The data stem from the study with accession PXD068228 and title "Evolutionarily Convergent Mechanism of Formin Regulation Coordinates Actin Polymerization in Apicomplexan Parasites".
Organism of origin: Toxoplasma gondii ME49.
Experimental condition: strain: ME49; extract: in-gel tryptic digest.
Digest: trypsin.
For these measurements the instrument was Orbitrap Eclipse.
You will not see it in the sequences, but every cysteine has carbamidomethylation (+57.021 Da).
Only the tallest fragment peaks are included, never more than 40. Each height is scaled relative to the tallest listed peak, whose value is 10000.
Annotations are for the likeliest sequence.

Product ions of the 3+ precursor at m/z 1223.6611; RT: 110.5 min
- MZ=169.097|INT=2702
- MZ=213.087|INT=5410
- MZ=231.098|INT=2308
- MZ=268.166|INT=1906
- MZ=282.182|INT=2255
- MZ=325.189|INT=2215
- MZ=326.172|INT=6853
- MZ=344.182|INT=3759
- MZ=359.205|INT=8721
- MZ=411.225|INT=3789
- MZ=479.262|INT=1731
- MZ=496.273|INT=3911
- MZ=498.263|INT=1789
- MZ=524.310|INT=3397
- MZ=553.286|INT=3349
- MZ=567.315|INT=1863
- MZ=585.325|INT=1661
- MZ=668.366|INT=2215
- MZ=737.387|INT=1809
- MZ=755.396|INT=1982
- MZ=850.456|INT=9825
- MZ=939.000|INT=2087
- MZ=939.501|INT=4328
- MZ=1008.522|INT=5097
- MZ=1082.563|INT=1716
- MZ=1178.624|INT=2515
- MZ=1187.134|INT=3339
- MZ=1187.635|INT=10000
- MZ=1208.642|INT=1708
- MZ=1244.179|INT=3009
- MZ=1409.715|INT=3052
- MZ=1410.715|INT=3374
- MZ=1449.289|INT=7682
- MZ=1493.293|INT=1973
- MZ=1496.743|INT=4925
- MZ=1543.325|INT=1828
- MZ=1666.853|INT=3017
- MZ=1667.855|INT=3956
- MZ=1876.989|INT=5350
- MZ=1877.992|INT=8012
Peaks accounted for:
ion	m/z
y3 +PSR	359.21
y5 +GH	553.29
y8 +PSL	850.46
y10 +GT	1008.52
y12 +SL	1208.64
y15 +GGS	1409.72
y16 +S	1496.74
y18 +GL	1666.85
y20 +PL	1876.99
y20^2	939.00
y26^2	1187.13
b2 +ET	231.10
b3 +L	344.18
b6 +LGA	585.33
y26-NH3^2	1178.62
b2-H2O	213.09
b3-H2O	326.17
b5-H2O	496.27
b6-H2O	567.32
b7-H2O	668.37
b8-H2O	755.40
internal-PA	169.10
internal-PLG	268.17
internal-PAI	282.18
internal-PLGG	325.19
internal-PAIE	411.23
internal-PAIEL	524.31
y20^2 13C	939.50
y15 13C	1410.72
y18 13C	1667.86
y20 13C	1877.99
ID: ETLLGATSPAIELPLGGATPLGLSGGSSLGTPSLGHPSR, 90%
Modified residues: none
Precursor mass error: +5.3 ppm
Intensity explained: 79%
Bond coverage: 13 of 38
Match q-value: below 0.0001
Source protein: Transmembrane protein (TGME49_241240, S8GFM4)
Neutral mass: 3667.961 Da